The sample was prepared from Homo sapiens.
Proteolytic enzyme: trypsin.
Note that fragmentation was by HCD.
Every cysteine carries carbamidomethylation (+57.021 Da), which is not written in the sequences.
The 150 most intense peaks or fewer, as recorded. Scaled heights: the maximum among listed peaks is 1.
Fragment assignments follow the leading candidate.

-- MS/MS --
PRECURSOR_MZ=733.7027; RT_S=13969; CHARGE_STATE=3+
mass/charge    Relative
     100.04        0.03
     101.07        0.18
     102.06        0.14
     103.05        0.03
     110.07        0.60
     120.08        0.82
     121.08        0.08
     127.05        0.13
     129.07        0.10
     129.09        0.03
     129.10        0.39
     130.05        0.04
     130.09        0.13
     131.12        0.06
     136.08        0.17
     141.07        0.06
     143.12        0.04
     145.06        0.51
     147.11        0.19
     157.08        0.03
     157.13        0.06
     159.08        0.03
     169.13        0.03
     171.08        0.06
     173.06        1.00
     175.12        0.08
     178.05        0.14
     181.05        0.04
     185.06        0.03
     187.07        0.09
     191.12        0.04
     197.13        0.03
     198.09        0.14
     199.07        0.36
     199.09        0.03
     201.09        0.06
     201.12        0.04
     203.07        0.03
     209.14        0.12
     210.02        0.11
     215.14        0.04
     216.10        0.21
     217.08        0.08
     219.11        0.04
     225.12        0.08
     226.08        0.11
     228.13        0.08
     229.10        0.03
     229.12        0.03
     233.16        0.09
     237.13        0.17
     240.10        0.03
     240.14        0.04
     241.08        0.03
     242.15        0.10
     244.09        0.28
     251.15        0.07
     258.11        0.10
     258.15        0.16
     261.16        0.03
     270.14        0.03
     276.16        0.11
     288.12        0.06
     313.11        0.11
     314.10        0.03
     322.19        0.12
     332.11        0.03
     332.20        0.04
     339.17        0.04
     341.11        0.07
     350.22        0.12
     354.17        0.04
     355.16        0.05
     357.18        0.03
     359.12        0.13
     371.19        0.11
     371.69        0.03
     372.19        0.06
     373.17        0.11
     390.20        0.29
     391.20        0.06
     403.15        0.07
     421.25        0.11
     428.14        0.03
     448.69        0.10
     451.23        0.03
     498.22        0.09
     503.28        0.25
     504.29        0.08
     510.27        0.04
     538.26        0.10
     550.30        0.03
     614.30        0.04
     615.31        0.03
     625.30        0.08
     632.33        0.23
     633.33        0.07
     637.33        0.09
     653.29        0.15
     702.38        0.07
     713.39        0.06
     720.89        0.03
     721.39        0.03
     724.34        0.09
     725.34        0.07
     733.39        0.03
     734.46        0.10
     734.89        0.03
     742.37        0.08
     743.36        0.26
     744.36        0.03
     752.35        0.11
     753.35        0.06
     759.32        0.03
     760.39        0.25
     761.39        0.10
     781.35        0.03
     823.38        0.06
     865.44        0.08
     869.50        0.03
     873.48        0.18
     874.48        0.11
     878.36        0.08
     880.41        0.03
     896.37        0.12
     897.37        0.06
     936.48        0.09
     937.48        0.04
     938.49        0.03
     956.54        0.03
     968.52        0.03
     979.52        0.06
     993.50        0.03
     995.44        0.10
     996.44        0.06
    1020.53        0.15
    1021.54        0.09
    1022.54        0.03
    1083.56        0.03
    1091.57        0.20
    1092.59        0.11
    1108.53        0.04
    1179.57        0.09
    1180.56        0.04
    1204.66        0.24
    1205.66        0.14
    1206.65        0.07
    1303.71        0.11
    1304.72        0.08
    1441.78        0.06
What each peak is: 101.07 Imm-Q, 102.06 Imm-E, 110.07 Imm-H, 120.08 Imm-F, 121.08 Imm-F isotope, 129.07 int GA, 129.10 y1-H2O, 130.09 y1-NH3, 145.06 a2, 147.11 y1, 159.08 int AD-CO, 173.06 b2, 185.06 int DS-H2O, 187.07 int AD, 191.12 int AF-CO, 199.07 int SE-H2O, 201.09 int EA, 203.07 int DS, 209.14 int HV-CO, 216.10 a3, 217.08 int SE, 219.11 int AF, 226.08 b3-H2O, 228.13 int LN, 233.16 int FL-CO, 237.13 int HV, 240.10 int QE-H2O, 242.15 int LQ, 244.09 b3, 251.15 int LH, 258.11 int QE, 258.15 y2-H2O, 261.16 int FL, 276.16 y2, 288.12 int SEA, 314.10 int DSE-H2O, 322.19 int ALH, 332.11 int DSE, 339.17 int ELN-H2O, 341.11 b4-H2O, 350.22 int LHV, 357.18 int ELN, 359.12 b4, 371.19 int LQE, 371.69 y6-H2O²⁺, 372.19 y3-H2O, 373.17 y3-NH3, 390.20 y3, 391.20 y3 isotope, 403.15 int ADSE, 421.25 int ALHV, 428.14 b5-H2O, 448.69 b9²⁺, 451.23 int EALH, 498.22 b10²⁺, 503.28 y4, 504.29 y4 isotope, 614.30 y5-H2O, 615.31 y5-H2O isotope, 632.33 y5, 633.33 y5 isotope, 720.89 y12²⁺, 721.39 y12²⁺ isotope, 742.37 y6-H2O, 743.36 y6-NH3, 744.36 y6-NH3 isotope, 759.32 b8, 760.39 y6, 761.39 y6 isotope, 873.48 y7, 874.48 y7 isotope, 878.36 b9-H2O, 896.37 b9, 897.37 b9 isotope, 995.44 b10, 996.44 b10 isotope, 1020.53 y8, 1021.54 y8 isotope, 1022.54 y8 2nd isotope, 1091.57 y9, 1108.53 b11, 1179.57 b12, 1180.56 b12 isotope, 1204.66 y10, 1205.66 y10 isotope, 1303.71 y11, 1304.72 y11 isotope
Sequence: N(+0.98)GADSEALHVLAFLQELNEK (0.99)
Mods: deamidation on N1
Formula: C96H151N25O34
Precursor mass error: +0.3 ppm
Share of listed intensity explained: 76%
Organism: Homo sapiens
Precursor neutral mass: 2198.086 Da